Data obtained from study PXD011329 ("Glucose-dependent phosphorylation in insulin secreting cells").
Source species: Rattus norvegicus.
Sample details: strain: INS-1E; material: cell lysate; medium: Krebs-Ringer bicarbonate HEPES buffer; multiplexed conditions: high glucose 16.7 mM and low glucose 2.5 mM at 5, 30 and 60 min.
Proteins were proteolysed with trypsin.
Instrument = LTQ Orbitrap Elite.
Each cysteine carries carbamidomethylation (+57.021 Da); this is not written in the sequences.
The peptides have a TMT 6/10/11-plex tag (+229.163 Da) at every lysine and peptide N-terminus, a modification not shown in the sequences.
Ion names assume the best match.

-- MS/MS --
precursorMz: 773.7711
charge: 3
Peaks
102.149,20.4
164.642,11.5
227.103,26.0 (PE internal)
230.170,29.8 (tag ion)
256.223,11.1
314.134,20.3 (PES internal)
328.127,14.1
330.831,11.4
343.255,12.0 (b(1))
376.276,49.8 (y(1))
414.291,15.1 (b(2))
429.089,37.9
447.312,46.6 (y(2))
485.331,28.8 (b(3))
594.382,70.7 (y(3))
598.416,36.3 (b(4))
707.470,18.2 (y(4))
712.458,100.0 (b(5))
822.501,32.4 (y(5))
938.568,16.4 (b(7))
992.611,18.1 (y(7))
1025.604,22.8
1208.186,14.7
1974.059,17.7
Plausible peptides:
1. LAALNPESNTSGLDIFAK, probability 99%
Chemical formula: C98[13C]8H173N23[15N]2O32 | Theoretical neutral mass: 2318.2888 Da | Mass error: +1.2 ppm | Bond coverage: 12 of 17 | Measured neutral mass: 2318.291 Da | Order not shown by the fragments: P6-E7, S8-S11, G12-L13